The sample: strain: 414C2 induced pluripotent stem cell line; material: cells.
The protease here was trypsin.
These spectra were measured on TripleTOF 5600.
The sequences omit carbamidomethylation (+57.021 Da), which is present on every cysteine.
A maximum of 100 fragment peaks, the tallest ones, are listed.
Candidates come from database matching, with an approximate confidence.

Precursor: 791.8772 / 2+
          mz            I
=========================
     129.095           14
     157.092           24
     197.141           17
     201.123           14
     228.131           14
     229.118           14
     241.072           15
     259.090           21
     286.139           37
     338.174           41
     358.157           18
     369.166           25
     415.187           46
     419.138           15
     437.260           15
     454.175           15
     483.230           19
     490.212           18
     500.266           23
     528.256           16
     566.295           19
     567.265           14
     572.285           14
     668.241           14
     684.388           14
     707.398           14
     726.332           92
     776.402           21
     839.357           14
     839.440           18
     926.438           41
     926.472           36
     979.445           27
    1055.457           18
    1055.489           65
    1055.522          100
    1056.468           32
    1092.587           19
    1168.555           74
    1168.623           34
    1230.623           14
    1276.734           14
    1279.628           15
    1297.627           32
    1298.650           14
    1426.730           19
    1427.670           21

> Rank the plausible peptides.
GVEELESLCEVYR
ID confidence: 99%

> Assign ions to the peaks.
566.295 y4, 726.332 y5, 926.438 y7, 1055.489 y8, 1168.555 y9, 1297.627 y10, 286.139 b3, 415.187 b4, 528.256 b5

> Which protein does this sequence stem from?
Centromere protein F (CENPF, P49454), residues 1548 to 1560.

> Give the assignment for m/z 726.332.
At m/z 726.332: y5, corresponding to the last 5 residues (CEVYR), charge 1+.